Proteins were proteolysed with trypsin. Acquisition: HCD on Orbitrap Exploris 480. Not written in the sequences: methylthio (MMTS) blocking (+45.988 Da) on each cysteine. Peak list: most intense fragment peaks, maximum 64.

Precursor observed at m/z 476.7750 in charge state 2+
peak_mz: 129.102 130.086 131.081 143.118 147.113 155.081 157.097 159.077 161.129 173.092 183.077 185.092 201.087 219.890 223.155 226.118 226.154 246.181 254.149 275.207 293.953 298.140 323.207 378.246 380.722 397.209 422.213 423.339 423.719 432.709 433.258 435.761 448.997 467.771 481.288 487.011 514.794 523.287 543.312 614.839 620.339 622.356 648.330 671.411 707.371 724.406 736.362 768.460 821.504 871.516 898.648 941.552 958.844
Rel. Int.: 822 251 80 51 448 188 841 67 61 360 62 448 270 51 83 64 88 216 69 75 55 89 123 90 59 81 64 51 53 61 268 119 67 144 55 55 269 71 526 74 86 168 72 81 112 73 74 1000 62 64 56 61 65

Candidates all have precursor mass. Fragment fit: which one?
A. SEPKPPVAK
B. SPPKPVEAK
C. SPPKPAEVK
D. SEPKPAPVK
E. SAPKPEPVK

SPPKPAEVK, labeled C. Number of matched b and y ions: 2 for A, 7 for B, 9 for C, 4 for D and 5 for E.

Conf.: near certain, 99%
Fragment assignments: 129.102 (y1-H2O+); 130.086 (y1-NH3+); 147.113 (y1+); 157.097 (a2+); 173.092 (int AE-CO); 183.077 (int AE-H2O); 185.092 (b2+); 201.087 (int AE); 226.154 (int PK); 246.181 (y2+); 254.149 (b5++); 298.140 (int PAE); 323.207 (int PPK); 397.209 (int PAEV); 433.258 (y8++); 467.771 (p-H2O++); 523.287 (int PKPAE); 543.312 (y5+); 620.339 (int PPKPAE); 622.356 (int PKPAEV); 671.411 (y6+); 707.371 (b7+); 768.460 (y7+)